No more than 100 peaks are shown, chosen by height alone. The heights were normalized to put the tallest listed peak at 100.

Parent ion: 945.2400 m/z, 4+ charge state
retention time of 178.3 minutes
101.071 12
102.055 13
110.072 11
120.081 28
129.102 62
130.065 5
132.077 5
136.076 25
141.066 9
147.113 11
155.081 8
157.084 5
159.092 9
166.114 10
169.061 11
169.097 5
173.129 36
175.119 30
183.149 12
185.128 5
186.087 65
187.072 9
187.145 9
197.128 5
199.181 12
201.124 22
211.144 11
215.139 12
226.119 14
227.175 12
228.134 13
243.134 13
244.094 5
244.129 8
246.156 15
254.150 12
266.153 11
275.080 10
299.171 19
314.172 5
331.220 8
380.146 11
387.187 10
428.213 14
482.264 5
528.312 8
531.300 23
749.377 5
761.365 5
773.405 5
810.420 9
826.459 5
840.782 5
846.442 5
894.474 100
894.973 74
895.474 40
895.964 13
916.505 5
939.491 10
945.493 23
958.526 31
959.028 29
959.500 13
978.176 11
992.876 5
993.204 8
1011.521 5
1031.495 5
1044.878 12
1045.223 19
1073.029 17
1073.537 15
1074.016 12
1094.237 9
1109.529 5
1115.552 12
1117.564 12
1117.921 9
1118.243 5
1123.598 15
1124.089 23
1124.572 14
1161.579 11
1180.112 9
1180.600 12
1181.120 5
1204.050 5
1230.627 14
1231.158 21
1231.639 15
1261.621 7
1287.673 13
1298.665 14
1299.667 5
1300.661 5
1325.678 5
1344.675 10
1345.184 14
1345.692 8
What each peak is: 175.12 is y1+ | 331.22 is y2+ | 166.11 is y2++ | 531.30 is y4+ | 266.15 is y4++ | 810.42 is y15++ | 894.47 is y17++ | 958.53 is y18++ | 1287.67 is y24++ | 978.18 is y27+++ | 186.09 is b2+ | 299.17 is b3+ | 428.21 is b4+ | 846.44 is b8+ | 1044.88 is b30+++ | 1161.58 is y10-NH3+ | 1115.55 is y21-NH3++ | 169.06 is b2-NH3+ | 169.10 is int PA | 173.13 is int TV-CO | 185.13 is int AI | 187.07 is int DA | 187.15 is int IT-CO | 197.13 is int IT-H2O | 201.12 is int TV | 215.14 is int IT | 228.13 is int NL | 243.13 is int LE | 244.13 is int DK | 314.17 is int LEA | 102.06 is imm. E | 120.08 is imm. F | 894.97 is y17++ isotope | 895.47 is y17++ 2nd isotope | 959.03 is y18++ isotope
Sequence: ANLEAFTVDKDITLTN[+0.9840]DKPATAIGVIGNFTDAERR (55%); alternatively ANLEAFTVDKDITLTNDKPATAIGVIGNFTDAERR with an M+1 precursor (35%)
The 1 Da shift has two readings: isotope or deamidation.

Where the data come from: Sample source (organism): Homo sapiens. The sample: material: peripheral blood mononuclear cells; treatment: inflammatory stimulation; extract: cytoplasmic protein fraction; method: Q Exactive, shotgun LC-MS/MS. The protease used was trypsin. The peptide ions were fragmented by HCD.